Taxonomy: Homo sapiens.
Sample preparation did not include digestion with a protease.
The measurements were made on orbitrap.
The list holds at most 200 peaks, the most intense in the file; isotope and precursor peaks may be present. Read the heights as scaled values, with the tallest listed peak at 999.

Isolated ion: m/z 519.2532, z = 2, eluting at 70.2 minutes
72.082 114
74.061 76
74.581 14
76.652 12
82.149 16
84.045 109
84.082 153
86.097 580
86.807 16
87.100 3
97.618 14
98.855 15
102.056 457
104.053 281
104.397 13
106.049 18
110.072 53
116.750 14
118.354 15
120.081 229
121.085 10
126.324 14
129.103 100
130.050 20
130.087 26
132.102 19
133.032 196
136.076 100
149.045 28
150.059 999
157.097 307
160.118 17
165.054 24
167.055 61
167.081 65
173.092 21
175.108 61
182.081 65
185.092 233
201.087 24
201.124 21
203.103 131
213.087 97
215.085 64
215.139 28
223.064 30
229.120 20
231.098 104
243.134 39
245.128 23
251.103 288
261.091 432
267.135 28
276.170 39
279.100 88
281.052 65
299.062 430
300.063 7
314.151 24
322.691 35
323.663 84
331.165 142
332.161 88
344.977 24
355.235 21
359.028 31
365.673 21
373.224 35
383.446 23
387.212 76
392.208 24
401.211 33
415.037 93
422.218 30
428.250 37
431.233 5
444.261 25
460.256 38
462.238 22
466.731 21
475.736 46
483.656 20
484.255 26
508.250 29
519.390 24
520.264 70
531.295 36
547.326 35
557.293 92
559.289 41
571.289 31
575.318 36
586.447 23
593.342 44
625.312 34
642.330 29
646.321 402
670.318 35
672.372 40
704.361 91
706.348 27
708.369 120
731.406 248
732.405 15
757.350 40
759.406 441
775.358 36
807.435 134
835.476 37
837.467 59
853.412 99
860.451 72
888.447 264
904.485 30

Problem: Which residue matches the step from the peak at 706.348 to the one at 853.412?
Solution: That is a gap of 147.064, so it matches phenylalanine (F) (residue mass 147.068).

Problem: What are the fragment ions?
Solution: 150.059 y1 | 279.100 y2 | 706.348 y6 | 853.412 y7 | 475.736 y8²⁺ | 185.092 b2 | 332.161 b3 | 460.256 b4 | 531.295 b5 | 646.321 b6 | 323.663 b6²⁺ | 759.406 b7 | 888.447 b8 | 261.091 y2-H2O | 466.731 y8-H2O²⁺ | 167.081 b2-H2O | 314.151 b3-H2O | 157.097 a2 | 731.406 a7 | 860.451 a8 | 201.124 DI-CO internal | 215.139 IE-CO internal | 229.120 DI internal | 243.134 IE internal | 245.128 PF internal | 276.170 FK internal | 373.224 PFK internal | 428.250 KADI internal | 444.261 PFKA internal | 462.238 FKAD internal | 559.289 PFKAD internal | 672.372 PFKADI internal | 84.045 imm E-H2O | 84.082 imm K-NH3 | 86.097 imm L/I | 102.056 imm E | 104.053 imm M | 120.081 imm F | 87.100 imm L/I isotope | 121.085 imm F isotope | 732.405 a7 isotope

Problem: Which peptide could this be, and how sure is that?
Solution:
1) SPFKADIEM [99%]

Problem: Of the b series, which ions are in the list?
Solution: b2, b3, b4, b5, b6, b7 and b8.